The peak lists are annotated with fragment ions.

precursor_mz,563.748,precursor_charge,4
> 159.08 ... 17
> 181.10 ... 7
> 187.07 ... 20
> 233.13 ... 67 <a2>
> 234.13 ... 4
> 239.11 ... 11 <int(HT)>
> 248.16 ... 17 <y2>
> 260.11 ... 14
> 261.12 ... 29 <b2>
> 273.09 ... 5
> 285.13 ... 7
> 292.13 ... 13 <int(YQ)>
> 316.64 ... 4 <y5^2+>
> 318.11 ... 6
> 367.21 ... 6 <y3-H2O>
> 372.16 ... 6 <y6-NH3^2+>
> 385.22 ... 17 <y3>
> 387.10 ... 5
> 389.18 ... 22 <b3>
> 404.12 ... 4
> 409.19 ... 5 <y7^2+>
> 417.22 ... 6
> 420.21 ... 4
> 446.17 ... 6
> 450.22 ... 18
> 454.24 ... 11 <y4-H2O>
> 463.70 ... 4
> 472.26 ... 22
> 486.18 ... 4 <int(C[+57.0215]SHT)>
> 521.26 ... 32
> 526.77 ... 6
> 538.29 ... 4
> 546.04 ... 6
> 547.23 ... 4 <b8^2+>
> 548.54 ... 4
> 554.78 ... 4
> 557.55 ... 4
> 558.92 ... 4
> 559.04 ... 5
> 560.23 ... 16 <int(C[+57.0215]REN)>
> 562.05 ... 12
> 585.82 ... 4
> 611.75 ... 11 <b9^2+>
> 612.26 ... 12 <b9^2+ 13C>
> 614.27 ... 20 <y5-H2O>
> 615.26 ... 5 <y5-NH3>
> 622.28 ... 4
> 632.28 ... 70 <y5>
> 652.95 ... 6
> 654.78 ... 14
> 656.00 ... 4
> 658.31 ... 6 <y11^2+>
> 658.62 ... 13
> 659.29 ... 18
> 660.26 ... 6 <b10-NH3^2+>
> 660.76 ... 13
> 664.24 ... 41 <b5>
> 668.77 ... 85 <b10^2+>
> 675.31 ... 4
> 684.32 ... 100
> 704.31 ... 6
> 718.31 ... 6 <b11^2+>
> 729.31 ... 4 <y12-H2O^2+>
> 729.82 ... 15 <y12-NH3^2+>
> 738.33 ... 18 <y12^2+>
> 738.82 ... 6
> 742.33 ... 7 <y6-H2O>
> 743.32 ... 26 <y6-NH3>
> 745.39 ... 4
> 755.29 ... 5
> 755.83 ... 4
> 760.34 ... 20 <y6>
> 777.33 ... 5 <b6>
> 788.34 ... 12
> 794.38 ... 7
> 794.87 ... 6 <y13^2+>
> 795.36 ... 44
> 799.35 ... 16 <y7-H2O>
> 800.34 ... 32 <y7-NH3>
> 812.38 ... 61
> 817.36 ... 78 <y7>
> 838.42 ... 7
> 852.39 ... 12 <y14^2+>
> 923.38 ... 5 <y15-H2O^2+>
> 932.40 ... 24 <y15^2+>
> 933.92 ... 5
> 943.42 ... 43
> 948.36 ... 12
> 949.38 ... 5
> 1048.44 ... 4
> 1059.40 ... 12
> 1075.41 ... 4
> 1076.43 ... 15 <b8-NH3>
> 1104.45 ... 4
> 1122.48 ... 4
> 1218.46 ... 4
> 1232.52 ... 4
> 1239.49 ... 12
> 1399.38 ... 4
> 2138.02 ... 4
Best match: PYQC[+57.0215]DIC[+57.0215]RENVGQC[+57.0215]SHTK - secure
Calculated mass: 2250.9569 Da | Explained intensity: 53% | Backbone bonds with an ion: 14 of 17 | Protein: Zinc finger protein with KRAB and SCAN domains 5 (ZKSCAN5, Q9Y2L8) | Organism: Homo sapiens

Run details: Sample species: Homo sapiens. Recorded for this sample: strain: U2OS; treatment: hydroxyurea; time: 24 h; extract: His10-SUMO-2 conjugate purification (denaturing). Digestion was done with trypsin. Fragmentation | HCD.